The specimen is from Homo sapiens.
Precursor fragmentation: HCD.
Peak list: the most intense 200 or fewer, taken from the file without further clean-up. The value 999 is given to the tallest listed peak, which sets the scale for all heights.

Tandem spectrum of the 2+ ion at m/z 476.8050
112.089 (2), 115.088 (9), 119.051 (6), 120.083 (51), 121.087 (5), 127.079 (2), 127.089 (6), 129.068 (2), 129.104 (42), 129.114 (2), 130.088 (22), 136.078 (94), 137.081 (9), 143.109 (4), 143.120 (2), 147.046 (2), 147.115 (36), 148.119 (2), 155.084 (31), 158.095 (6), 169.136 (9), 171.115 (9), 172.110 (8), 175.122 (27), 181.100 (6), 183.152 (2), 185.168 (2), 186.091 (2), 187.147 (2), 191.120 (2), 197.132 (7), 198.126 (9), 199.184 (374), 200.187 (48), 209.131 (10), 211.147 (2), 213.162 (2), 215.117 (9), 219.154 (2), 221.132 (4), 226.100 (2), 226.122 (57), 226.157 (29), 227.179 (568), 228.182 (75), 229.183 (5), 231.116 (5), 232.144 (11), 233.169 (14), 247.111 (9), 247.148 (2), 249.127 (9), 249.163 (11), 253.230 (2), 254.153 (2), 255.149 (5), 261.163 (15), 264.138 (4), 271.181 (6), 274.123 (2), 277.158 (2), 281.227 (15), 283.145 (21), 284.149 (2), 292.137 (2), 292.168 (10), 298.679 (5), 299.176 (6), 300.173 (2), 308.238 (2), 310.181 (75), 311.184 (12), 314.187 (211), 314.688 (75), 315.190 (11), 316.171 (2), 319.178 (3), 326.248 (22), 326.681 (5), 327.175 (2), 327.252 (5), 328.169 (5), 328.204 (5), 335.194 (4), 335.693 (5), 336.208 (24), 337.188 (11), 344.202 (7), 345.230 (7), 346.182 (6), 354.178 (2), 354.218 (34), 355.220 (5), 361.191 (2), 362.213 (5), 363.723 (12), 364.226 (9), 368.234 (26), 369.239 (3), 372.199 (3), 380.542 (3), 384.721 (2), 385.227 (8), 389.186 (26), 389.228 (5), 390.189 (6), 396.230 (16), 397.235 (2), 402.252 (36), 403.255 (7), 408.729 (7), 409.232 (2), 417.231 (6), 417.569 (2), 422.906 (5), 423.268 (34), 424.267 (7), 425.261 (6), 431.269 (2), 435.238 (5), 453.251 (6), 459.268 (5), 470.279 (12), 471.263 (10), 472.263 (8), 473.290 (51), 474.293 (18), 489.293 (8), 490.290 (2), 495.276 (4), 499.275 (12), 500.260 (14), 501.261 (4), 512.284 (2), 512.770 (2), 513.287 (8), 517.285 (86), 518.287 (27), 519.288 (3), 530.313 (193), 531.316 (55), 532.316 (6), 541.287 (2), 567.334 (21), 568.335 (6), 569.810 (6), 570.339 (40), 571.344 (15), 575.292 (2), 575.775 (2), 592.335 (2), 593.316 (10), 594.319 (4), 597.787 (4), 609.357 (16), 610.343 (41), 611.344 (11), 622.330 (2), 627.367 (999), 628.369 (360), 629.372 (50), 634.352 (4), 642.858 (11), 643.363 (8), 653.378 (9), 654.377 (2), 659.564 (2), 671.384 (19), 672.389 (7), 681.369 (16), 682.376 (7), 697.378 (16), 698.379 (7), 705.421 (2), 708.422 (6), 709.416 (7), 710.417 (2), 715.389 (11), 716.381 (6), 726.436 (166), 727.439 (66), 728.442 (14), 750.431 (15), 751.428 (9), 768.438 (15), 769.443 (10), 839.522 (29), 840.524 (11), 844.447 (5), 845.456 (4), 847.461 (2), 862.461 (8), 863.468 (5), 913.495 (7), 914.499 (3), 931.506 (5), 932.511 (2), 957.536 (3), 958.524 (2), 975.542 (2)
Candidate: ILVPGAGLGR
Estimated probability: 0.99
Formula: C43H77N13O11; Precursor mass error: +9.3 ppm; Cleavages seen: 9 of 9; Measured neutral mass: 951.595 Da; Residues the ladder does not order: none
Peaks accounted for:
imm. R-17: 112.089
int. PG-28: 127.089
int. GA: 129.068
imm. R: 129.114
int. GL-28: 143.120
int. PG: 155.084
y1-17: 158.095
int. VP-28: 169.136
int. GL: 171.115
y1: 175.122
int. LV-28: 185.168
int. GAG: 186.091
int. VP: 197.132
a2: 199.184
a2 iso1: 200.187
int. LV: 213.162
y2-17: 215.117
int. PGA: 226.122
b2: 227.179
b2 iso1: 228.182
b2 iso2: 229.183
y2: 232.144
int. VPG: 254.153
int. PGAG: 283.145
int. PGAG iso1: 284.149
int. GAGL: 299.176
b3-18: 308.238
y7^2+: 314.187
y7^2+ iso1: 314.688
y7^2+ iso2: 315.190
b3: 326.248
b3 iso1: 327.252
y3-17: 328.204
y3: 345.230
y8^2+: 363.723
y8^2+ iso1: 364.226
y4-17: 385.227
int. PGAGL: 396.230
int. PGAGL iso1: 397.235
y4: 402.252
y4 iso1: 403.255
int. PGAGLG: 453.251
y5: 473.290
y5 iso1: 474.293
y6-17: 513.287
y6: 530.313
y6 iso1: 531.316
y6 iso2: 532.316
y7-17: 610.343
y7-17 iso1: 611.344
y7: 627.367
y7 iso1: 628.369
y7 iso2: 629.372
y8-17: 709.416
y8-17 iso1: 710.417
y8: 726.436
y8 iso1: 727.439
y8 iso2: 728.442
y9: 839.522
y9 iso1: 840.524